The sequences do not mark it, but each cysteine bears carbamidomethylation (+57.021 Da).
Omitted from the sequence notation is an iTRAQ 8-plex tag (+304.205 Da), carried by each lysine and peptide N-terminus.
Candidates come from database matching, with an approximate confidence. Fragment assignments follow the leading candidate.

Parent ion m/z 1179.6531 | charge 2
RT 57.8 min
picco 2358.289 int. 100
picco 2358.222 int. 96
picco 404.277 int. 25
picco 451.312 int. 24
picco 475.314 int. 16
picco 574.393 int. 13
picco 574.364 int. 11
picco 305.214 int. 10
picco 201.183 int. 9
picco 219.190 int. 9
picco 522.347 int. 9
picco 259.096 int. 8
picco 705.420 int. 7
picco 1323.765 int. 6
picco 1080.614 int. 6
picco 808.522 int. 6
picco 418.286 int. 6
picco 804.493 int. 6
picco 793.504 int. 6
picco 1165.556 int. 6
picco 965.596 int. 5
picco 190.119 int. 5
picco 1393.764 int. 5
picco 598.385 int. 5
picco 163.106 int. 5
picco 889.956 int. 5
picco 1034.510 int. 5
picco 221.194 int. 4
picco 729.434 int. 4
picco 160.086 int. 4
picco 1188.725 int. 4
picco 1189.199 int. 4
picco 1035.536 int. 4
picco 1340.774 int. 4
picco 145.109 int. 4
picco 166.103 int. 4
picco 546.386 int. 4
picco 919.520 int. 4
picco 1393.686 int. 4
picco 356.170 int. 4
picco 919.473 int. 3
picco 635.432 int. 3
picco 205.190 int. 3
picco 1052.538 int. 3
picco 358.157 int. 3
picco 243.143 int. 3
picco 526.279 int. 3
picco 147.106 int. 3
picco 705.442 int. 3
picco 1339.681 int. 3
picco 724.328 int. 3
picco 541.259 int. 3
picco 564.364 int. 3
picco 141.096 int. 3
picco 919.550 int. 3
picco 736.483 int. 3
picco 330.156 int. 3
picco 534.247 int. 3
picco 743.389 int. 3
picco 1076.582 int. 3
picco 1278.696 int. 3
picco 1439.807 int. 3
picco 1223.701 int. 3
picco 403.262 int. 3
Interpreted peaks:
- 451.312: y1
- 522.347: y2
- 635.432: y3
- 736.483: y4
- 793.504: y5
- 965.596: y7
- 1080.614: y8
- 404.277: b1
- 475.314: b2
- 574.393: b3
- 705.420: b4
- 804.493: b5
- 919.520: b6
- 1278.696: b9
- 1393.686: b10
- 546.386: a3
Assignment: VAVMVDDMIDTAGTIAK
Reliability: 0.99
Mods: only the fixed ones | Calculated mass: 2357.2796 Da | Error: +5.1 ppm | Intensity explained: 25% | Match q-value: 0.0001 | Neutral mass: 2357.292 Da | Order not shown by the fragments: D7-I9, T11-A12

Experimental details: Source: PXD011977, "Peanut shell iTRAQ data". Sample: Arachis hypogaea. The sample: run type: fraction series; material: shell; extract: high-pH reversed-phase peptide fraction; itraq channels: mixed treatment conditions. The sample was digested using trypsin. Data were collected on TripleTOF 5600.